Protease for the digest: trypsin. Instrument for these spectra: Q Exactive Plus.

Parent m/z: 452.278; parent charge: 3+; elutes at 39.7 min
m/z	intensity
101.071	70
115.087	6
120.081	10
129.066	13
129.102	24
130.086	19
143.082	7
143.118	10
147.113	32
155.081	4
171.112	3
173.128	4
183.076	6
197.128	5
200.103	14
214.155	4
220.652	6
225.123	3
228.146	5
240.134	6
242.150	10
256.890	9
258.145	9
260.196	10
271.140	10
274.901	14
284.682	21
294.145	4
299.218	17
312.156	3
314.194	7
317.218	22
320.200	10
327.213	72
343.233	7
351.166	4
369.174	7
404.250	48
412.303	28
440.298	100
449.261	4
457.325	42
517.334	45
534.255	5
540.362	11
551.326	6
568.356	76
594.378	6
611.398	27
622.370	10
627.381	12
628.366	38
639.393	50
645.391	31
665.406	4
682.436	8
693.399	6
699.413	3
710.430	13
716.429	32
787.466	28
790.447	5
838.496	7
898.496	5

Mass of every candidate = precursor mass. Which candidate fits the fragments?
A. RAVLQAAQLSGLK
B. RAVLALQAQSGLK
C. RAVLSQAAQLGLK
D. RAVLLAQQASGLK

Answer: A

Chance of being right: 99%
Fragment annotation: 440.298 -> b4, 568.356 -> b5, 327.213 -> b3, 101.071 -> imm. Q, 639.393 -> b6, 404.250 -> y4, 517.334 -> y5, 628.366 -> y6-NH3, 716.429 -> y7, 147.113 -> y1, 645.391 -> y6, 412.303 -> a4, 787.466 -> y8, 611.398 -> a6, 129.102 -> y1-H2O, 317.218 -> y3, 284.682 -> b5(2+), 130.086 -> y1-NH3, 299.218 -> a3, 200.103 -> internal-QA, 710.430 -> b7, 627.381 -> y6-H2O, 540.362 -> a5, 242.150 -> internal-LQ, 271.140 -> internal-QAA, 260.196 -> y2, 143.118 -> internal-AV-CO, 622.370 -> b6-NH3, 320.200 -> b6(2+), 258.145 -> internal-LSG, 682.436 -> a7, 314.194 -> y6-H2O(2+), 838.496 -> b8, 143.082 -> internal-AA, 240.134 -> internal-LSG-H2O, 115.087 -> internal-AA-CO, 693.399 -> b7-NH3, 551.326 -> b5-NH3, 220.652 -> b4(2+), 228.146 -> b2, 898.496 -> y9-NH3, 449.261 -> y9-H2O(2+), 214.155 -> internal-LQ-CO, 171.112 -> internal-AV